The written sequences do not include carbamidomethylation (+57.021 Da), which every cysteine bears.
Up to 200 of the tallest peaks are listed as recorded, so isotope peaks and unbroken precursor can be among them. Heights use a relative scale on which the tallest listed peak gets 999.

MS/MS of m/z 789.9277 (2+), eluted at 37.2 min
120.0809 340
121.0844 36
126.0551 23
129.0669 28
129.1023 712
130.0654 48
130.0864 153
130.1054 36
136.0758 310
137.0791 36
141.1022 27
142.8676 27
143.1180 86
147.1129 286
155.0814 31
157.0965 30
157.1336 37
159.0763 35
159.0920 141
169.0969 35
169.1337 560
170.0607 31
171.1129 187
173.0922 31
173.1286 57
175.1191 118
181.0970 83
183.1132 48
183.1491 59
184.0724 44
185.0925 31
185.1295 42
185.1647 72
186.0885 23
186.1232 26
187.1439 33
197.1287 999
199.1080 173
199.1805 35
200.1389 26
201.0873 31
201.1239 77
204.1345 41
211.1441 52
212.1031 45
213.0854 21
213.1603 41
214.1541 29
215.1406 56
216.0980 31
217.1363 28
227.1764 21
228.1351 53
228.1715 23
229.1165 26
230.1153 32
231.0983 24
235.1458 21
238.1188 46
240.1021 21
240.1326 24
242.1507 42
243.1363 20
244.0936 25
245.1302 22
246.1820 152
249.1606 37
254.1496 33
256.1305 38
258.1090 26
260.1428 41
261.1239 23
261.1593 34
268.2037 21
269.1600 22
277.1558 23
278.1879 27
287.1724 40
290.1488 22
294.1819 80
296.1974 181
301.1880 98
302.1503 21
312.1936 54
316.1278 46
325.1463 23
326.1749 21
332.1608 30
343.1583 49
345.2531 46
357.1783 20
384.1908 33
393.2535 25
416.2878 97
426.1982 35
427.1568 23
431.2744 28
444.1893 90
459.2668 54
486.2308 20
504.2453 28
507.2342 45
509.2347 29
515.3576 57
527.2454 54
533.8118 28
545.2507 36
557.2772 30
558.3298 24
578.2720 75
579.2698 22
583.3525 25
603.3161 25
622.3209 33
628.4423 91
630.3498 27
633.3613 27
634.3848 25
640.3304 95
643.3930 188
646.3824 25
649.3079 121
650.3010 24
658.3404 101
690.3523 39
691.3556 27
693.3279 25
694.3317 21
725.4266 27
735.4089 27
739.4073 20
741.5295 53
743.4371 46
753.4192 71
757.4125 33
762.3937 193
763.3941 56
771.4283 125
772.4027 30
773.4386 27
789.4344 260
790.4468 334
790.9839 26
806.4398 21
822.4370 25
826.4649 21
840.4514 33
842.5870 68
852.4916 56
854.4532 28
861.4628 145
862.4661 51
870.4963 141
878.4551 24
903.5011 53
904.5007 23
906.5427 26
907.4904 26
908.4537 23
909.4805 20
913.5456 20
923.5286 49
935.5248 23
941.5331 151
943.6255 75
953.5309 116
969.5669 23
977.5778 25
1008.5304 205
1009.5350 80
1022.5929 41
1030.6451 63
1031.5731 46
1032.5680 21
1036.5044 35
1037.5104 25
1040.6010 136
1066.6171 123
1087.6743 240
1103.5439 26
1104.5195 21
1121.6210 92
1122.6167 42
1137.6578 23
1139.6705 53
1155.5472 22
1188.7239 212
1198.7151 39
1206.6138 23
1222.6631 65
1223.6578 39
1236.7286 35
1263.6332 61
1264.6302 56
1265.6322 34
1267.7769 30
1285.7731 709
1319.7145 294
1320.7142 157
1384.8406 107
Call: MKPTLFVLAAGMGSR - confident, 99%
PTMs: none | Precursor mass error: -0.9 ppm | Share of listed intensity explained: 15% | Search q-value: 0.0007 | Precursor neutral mass: 1577.841 Da
Fragment annotation: y1 +R (175.1191), y5 (507.2342), y6 +A (578.2720), y7 +A (649.3079), y8 +L (762.3937), y9 +V (861.4628), y10 +F (1008.5304), y11 +L (1121.6210), y12 +T (1222.6631), y13 +P (1319.7145), b2 +MK (260.1428), y12-NH3²⁺ (603.3161), imm(F) (120.0809), imm(F) M+1 (121.0844), y6 M+1 (579.2698), y8 M+1 (763.3941), y9 M+1 (862.4661), y10 M+1 (1009.5350), y11 M+1 (1122.6167), y12 M+1 (1223.6578), y13 M+1 (1320.7142)

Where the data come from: Digestion enzyme: trypsin. The instrument in this experiment was Q Exactive HF; ions were fragmented by HCD.